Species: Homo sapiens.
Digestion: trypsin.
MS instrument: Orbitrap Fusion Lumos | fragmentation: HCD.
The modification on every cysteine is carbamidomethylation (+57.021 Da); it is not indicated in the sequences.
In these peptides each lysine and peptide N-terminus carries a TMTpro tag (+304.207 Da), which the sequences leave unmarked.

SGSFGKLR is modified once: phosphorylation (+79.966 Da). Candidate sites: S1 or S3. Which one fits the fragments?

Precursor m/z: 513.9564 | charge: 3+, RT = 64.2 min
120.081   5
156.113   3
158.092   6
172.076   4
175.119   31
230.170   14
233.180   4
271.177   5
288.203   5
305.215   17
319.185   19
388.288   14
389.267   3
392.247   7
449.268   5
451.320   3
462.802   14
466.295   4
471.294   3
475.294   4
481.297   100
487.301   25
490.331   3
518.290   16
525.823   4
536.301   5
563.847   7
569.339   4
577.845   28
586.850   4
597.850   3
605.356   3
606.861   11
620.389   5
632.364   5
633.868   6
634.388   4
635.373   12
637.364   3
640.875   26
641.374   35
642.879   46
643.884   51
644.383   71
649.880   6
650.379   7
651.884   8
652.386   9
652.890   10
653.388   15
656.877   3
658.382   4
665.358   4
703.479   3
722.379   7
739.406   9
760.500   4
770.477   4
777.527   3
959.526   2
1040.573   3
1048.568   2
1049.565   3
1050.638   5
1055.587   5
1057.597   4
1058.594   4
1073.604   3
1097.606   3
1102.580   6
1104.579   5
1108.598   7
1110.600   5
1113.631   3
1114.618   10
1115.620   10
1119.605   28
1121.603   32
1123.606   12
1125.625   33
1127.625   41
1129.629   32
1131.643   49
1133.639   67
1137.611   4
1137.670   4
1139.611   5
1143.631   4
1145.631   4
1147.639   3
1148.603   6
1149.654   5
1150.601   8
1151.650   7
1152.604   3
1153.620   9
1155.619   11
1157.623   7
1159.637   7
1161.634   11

The assignment to S3 agrees with b(1) at 392.247 and b(2) at 449.268, while the assignment to S1 does not. The site is S3: SGS(ph)FGKLR.

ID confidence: firm, 99%
Assigned peaks: y(1) 175.119, y(2) 288.203, y(4) 777.527, y(4)++ 389.267, y(5)++ 462.802, b(1) 392.247, b(2) 449.268, y(1)-NH3 158.092, y(2)-NH3 271.177, y(3)-NH3 703.479, y(4)-NH3 760.500, y(7)-H3PO4 1050.638, y(7)-H3PO4++ 525.823, b(3)-H3PO4 518.290, b(4)-H3PO4 665.358, b(5)-H3PO4 722.379, b(6)-H3PO4++ 577.845, b(7)-H3PO4++ 634.388, precursor-H3PO4+++ 481.297, imm(F) 120.081, tag ion 305.215